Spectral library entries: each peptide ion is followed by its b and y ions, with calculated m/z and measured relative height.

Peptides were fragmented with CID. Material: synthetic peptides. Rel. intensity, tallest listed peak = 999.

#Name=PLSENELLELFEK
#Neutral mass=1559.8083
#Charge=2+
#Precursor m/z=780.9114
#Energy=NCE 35
|Mass|Relative intensity|Ion|
|:---|:---|:---|
|1463.763|70|y12|
|1414.710|80|b12|
|1350.679|999|y11|
|1285.667|60|b11|
|1263.647|140|y10|
|1138.599|190|b10|
|1134.604|300|y9|
|1025.515|190|b9|
|1020.561|210|y8|
|896.472|90|b8|
|891.519|340|y7|
|732.385|90|y12 2+|
|675.843|40|y11 2+|
|670.304|100|b6|
|665.350|380|y5|
|632.327|60|y10 2+|
|567.806|30|y9 2+|
|541.262|70|b5|
|536.308|360|y4|
|510.784|20|y8 2+|
|446.263|20|y7 2+|
|427.219|100|b4|
|423.224|250|y3|
|389.721|30|y6 2+|
|298.176|60|b3|
|276.155|70|y2|
//

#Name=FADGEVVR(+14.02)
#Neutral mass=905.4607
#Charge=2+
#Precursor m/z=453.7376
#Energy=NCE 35
|Mass|Relative intensity|Ion|
|:---|:---|:---|
|759.400|120|y7|
|718.341|50|b7|
|688.362|999|y6|
|619.272|40|b6|
|573.336|250|y5|
|520.204|80|b5|
|516.314|90|y4|
|391.161|50|b4|
|387.271|190|y3|
|380.203|40|y7 2+|
|344.685|20|y6 2+|
|334.140|190|b3|
|288.203|90|y2|
|258.661|10|y4 2+|
|219.113|370|b2|
|189.135|90|y1|
//

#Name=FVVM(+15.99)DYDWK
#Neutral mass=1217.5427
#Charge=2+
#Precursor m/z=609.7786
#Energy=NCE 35
|Mass|Relative intensity|Ion|
|:---|:---|:---|
|1072.444|80|b8|
|1071.482|20|y8|
|972.413|999|y7|
|886.365|420|b7|
|873.345|400|y6|
|771.338|50|b6|
|726.309|180|y5|
|536.244|30|y8 2+|
|493.248|80|b4|
|486.710|679|y7 2+|
|448.219|80|y3|
|346.213|80|b3|
|333.192|370|y2|
|247.144|280|b2|
//

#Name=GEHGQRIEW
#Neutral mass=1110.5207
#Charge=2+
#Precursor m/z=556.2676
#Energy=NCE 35
|Mass|Relative intensity|Ion|
|:---|:---|:---|
|925.464|40|y7|
|907.438|100|b8|
|788.405|370|y6|
|778.395|110|b7|
|731.383|70|y5|
|665.311|50|b6|
|603.325|60|y4|
|527.757|10|y8 2+|
|509.210|40|b5|
|463.236|999|y7 2+|
|454.223|759|b8 2+|
|389.701|50|b7 2+|
|381.152|30|b4|
|334.140|10|y2|
|333.159|40|b6 2+|
|324.130|80|b3|
|205.097|30|y1|
//

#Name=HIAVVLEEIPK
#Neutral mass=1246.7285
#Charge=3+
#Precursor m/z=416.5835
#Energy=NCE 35
|Mass|Relative intensity|Ion|
|:---|:---|:---|
|891.493|50|b8|
|762.451|20|b7|
|728.419|380|y6|
|633.408|160|b6|
|615.335|739|y5|
|551.319|50|b10 2+|
|520.324|999|b5|
|502.792|330|b9 2+|
|486.292|270|y4|
|446.250|140|b8 2+|
|421.256|320|b4|
|381.729|220|b7 2+|
|364.713|649|y6 2+|
|357.250|80|y3|
|322.187|40|b3|
|317.208|310|b6 2+|
|308.171|120|y5 2+|
|260.666|190|b5 2+|
|251.150|30|b2|
|244.166|200|y2|
|243.650|60|y4 2+|
|147.113|20|y1|
//

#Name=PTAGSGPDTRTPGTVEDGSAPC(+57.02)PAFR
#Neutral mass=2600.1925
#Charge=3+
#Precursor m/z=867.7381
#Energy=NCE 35
|Mass|Relative intensity|Ion|
|:---|:---|:---|
|1560.711|43|y15|
|1524.729|43|b16|
|1406.637|11|y13|
|1395.686|65|b15|
|1305.589|43|y12|
|1296.618|33|b14|
|1252.577|87|y25 2+|
|1214.048|87|b25 2+|
|1206.521|337|y11|
|1202.053|586|y24 2+|
|1195.570|33|b13|
|1166.535|445|y23 2+|
|1140.514|43|b24 2+|
|1138.549|315|b12|
|1104.995|22|b23 2+|
|1094.508|489|y21 2+|
|1077.478|500|y10|
|1065.997|423|y20 2+|
|1056.469|87|b22 2+|
|1041.496|174|b11|
|1017.471|65|y19 2+|
|976.453|22|b21 2+|
|962.451|793|y9|
|959.957|999|y18 2+|
|940.448|43|b10|
|927.927|239|b20 2+|
|909.434|119|y17 2+|
|905.430|185|y8|
|892.408|33|b19 2+|
|848.892|326|b18 2+|
|831.383|261|y16 2+|
|820.382|988|b17 2+|
|818.398|206|y7|
|784.347|98|b9|
|780.859|206|y15 2+|
|762.868|445|b16 2+|
|747.361|739|y6|
|732.333|33|y14 2+|
|703.822|54|y13 2+|
|698.347|185|b15 2+|
|683.299|315|b8|
|653.298|33|y12 2+|
|650.308|98|y5|
|648.813|54|b14 2+|
|603.764|43|y11 2+|
|598.289|11|b13 2+|
|568.273|22|b7|
|539.243|22|y10 2+|
|521.252|43|b11 2+|
|490.277|130|y4|
|471.220|43|b6|
|453.219|65|y8 2+|
|414.198|33|b5|
|409.703|22|y7 2+|
|374.184|65|y6 2+|
|327.166|22|b4|
|325.658|11|y5 2+|
|322.187|22|y2|
|270.145|33|b3|
//

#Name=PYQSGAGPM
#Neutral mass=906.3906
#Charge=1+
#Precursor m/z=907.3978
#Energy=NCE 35
|Mass|Relative intensity|Ion|
|:---|:---|:---|
|810.345|100|y8|
|758.347|310|b8|
|661.294|669|b7|
|647.282|360|y7|
|604.273|999|b6|
|533.235|260|b5|
|519.223|490|y6|
|476.214|410|b4|
|432.191|70|y5|
|389.182|919|b3|
|375.170|50|y4|
|304.133|100|y3|
|261.123|60|b2|
//

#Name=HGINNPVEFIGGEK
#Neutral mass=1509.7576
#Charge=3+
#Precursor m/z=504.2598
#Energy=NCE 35
|Mass|Relative intensity|Ion|
|:---|:---|:---|
|1008.490|20|b9|
|878.462|20|y8|
|861.421|40|b8|
|779.393|999|y7|
|732.379|70|b7|
|682.833|30|b13 2+|
|650.351|260|y6|
|633.310|30|b6|
|618.312|20|b12 2+|
|589.801|50|b11 2+|
|561.291|80|b10 2+|
|536.258|440|b5|
|488.261|190|y9 2+|
|439.735|20|y8 2+|
|431.214|190|b8 2+|
|422.215|50|b4|
|390.198|200|y4|
|366.693|959|b7 2+|
|333.177|30|y3|
|325.679|40|y6 2+|
|317.159|519|b6 2+|
|308.172|20|b3|
|276.155|10|y2|
|268.632|10|b5 2+|
//